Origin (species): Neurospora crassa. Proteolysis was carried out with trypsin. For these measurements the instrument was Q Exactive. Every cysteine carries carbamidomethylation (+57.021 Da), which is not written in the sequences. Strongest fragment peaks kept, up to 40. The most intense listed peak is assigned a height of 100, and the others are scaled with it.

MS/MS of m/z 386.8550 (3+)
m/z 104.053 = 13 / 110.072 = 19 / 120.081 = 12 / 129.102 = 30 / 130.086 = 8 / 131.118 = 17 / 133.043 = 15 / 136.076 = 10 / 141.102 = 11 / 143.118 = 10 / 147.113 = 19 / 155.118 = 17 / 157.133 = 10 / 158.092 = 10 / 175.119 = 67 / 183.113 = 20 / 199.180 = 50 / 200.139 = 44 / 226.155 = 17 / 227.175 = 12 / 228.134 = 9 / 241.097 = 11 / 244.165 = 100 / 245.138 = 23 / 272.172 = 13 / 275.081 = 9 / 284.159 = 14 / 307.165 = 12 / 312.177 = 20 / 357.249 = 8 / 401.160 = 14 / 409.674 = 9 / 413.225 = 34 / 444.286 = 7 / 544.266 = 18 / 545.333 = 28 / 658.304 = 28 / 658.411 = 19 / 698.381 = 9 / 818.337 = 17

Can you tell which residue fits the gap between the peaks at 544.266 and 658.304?
The separation is 114.038, consistent with asparagine (N) at residue mass 114.043.

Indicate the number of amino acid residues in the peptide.
Number of residues: 9.

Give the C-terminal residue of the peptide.
The residue is arginine (R).

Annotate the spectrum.
175.119 -> y1 +R; 312.177 -> y2 +H; 413.225 -> y3 +T; 544.266 -> y4 +M; 658.304 -> y5 +N; 818.337 -> y6 +C; 409.674 -> y6²⁺; 228.134 -> b2 +NL; 158.092 -> y1-NH3; 401.160 -> y6-NH3²⁺; 200.139 -> a2; 104.053 -> immonium M; 110.072 -> immonium H; 133.043 -> immonium C(cam)

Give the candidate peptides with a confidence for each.
1. NLLCNMTHR	0.99

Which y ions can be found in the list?
y1, y2, y3, y4, y5 and y6.

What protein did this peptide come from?
Glutamate synthase [NADH] (en(am)-2, V5IN94), residues 76 to 84.

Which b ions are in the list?
b2.

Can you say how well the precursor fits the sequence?
Theoretical m/z 386.8551; mass error -0.2 ppm.